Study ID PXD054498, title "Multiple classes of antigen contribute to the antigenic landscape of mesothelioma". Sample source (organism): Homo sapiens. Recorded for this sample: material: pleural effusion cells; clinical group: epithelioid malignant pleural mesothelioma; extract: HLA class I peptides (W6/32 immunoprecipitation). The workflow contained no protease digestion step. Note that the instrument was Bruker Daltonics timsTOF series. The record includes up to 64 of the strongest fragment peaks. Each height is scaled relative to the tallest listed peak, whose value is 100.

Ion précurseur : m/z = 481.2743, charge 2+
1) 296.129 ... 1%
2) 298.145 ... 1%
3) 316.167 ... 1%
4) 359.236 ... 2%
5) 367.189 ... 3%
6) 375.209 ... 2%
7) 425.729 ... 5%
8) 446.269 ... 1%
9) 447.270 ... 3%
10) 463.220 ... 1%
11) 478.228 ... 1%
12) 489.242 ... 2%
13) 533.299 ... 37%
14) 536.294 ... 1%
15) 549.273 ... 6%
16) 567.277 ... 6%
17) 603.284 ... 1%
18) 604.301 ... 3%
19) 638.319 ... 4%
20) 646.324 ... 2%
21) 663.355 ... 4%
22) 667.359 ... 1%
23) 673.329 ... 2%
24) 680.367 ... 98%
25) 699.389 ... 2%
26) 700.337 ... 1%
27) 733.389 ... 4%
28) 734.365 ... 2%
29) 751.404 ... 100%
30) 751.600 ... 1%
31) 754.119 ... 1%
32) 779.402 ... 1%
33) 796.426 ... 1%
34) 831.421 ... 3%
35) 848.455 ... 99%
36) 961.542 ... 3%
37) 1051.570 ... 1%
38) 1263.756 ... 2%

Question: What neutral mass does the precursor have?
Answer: 960.534 Da, from (m/z − 1.00728) × 2.

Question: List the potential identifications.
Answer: IPAFSSRAL (near certain)

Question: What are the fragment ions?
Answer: {"y3": 359.236, "y4": 446.269, "y5": 533.299, "y6": 680.367, "y7": 751.404, "y8": 848.455, "y7-H2O": 733.389, "y8-NH3": 831.421, "precursor": 961.542, "internal PAF": 316.167, "internal PAFSSR": 646.324}

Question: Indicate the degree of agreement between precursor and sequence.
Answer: The theoretical m/z is 481.2769, which gives an error of -5.4 ppm.